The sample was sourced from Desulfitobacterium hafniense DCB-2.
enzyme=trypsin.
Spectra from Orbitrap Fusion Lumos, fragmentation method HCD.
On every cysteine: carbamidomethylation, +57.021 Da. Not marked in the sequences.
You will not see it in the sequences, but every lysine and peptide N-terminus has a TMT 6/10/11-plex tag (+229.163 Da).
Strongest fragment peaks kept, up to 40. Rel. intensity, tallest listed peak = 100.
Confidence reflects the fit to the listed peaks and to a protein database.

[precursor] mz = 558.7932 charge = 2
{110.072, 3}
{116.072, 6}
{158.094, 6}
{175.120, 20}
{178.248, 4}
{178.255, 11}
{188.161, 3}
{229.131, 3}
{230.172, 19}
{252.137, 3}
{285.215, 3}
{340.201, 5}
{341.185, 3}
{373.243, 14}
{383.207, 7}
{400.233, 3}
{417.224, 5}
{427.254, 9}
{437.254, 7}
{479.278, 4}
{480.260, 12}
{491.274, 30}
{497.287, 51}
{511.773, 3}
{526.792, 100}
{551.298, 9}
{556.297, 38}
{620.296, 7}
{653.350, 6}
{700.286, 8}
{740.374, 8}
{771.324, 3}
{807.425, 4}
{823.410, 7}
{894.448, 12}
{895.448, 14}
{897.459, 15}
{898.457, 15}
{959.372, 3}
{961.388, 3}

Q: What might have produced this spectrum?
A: M(ox)NEPPGAR (confident)

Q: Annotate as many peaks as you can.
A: y1 at 175.12, y4 at 400.23, y5 at 497.29, y7 at 740.37, b3 at 620.30, y1-NH3 at 158.09, y2-NH3 at 229.13, y4-NH3 at 383.21, y5-NH3 at 480.26, b2-CH4SO at 427.25, b3-CH4SO at 556.30, b4-CH4SO at 653.35, b6-CH4SO at 807.43, parent-CH4SO 2+ at 526.79, internal-PPG at 252.14, tag ion at 230.17

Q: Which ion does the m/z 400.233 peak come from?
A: Peak m/z 400.233 -> y4: the last 4 residues (PGAR), charge 1+.

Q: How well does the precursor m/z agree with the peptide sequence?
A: Taking 558.7871 as the calculated m/z, the error equals +10.9 ppm.

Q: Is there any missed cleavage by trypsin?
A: None.